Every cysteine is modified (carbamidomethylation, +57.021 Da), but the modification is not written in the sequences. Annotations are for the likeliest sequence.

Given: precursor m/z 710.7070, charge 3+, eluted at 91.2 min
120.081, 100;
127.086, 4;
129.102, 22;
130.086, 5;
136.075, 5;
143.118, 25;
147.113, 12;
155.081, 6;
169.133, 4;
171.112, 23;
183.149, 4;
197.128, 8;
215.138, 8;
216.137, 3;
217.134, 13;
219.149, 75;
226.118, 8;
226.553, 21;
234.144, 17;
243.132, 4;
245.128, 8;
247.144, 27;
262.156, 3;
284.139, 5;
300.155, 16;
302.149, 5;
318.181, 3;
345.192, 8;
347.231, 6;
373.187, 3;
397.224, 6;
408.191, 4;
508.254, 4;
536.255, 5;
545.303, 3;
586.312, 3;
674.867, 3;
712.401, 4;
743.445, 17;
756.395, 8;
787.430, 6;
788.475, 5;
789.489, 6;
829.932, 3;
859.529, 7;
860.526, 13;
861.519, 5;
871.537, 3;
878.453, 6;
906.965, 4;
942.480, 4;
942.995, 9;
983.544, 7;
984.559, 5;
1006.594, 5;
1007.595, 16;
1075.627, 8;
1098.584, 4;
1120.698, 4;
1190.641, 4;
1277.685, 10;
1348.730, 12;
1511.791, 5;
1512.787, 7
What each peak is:
| m/z | ion |
|---|---|
| 147.113 | y1 +K |
| 234.144 | y2 +S |
| 347.231 | y3 +I |
| 743.445 | y6 +PWL |
| 871.537 | y7 +K |
| 1075.627 | y9 +GF |
| 1190.641 | y10 +D |
| 1277.685 | y11 +S |
| 1348.730 | y12 +A |
| 674.867 | y12++ |
| 1511.791 | y13 +Y |
| 756.395 | y13++ |
| 829.932 | y14++ +F |
| 878.453 | y15++ +P |
| 906.965 | y16++ +G |
| 942.480 | y17++ +A |
| 247.144 | b2 +FV |
| 318.181 | b3 +A |
| 129.102 | y1-H2O |
| 130.086 | y1-NH3 |
| 216.137 | y2-H2O |
| 219.149 | a2 |
| 127.086 | int. GP-CO |
| 143.118 | int. VA-CO |
| 155.081 | int. GP |
| 171.112 | int. VA |
| 217.134 | int. PF-CO |
| 226.118 | int. AGP |
| 245.128 | int. PF |
| 284.139 | int. PW |
| 302.149 | int. GPF |
| 373.187 | int. AGPF |
| 397.224 | int. PWL |
| 408.191 | int. PFY |
| 120.081 | imm. F |
| 136.075 | imm. Y |
| 1512.787 | y13 isotope |
Candidate: FVAGPFYASDGFKPWLISK (confidence 99%)
PTMs: none
Chemical formula: C106H148N22O25
Calculated mass: 2129.0986 Da
Intensity explained: 72%
Bonds covered: 14 of 18
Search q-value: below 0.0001
Organism: Fervidobacterium pennivorans
Precursor neutral mass: 2129.099 Da

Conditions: The sample originates from Fervidobacterium pennivorans DSM 9078. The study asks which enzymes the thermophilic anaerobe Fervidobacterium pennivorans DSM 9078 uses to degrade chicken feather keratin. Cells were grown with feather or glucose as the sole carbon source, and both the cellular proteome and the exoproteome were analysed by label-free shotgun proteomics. Sample details: strain: DSM 9078; genome: CP003260. enzyme=trypsin. Data acquired on Orbitrap Exploris 480.